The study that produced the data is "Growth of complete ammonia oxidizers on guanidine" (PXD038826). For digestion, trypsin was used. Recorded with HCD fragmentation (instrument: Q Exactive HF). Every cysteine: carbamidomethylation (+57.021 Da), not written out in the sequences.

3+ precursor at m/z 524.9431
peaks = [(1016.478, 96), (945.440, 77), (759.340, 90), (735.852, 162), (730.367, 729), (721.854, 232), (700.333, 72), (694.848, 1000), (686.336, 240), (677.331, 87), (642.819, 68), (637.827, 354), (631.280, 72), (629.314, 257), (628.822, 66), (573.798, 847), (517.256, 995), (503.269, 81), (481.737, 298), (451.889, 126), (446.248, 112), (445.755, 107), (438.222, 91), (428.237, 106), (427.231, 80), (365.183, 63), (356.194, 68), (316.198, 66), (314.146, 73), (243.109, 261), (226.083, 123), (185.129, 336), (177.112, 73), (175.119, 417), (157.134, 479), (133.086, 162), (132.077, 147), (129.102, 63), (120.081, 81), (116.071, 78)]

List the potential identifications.
1. LANQLASVQSDRDR (confident)

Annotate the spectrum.
m/z 175.12: y1
m/z 446.25: y3
m/z 438.22: y7^2
m/z 481.74: y8^2
m/z 517.26: y9^2
m/z 573.80: y10^2
m/z 637.83: y11^2
m/z 694.85: y12^2
m/z 730.37: y13^2
m/z 185.13: b2
m/z 427.23: b4
m/z 428.24: y3-H2O
m/z 631.28: y5-NH3
m/z 759.34: y6-NH3
m/z 945.44: y8-NH3
m/z 1016.48: y9-NH3
m/z 628.82: y11-H2O^2
m/z 629.31: y11-NH3^2
m/z 686.34: y12-NH3^2
m/z 721.85: y13-NH3^2
m/z 157.13: a2
m/z 243.11: int NQ
m/z 314.15: int ANQ
m/z 356.19: int NQL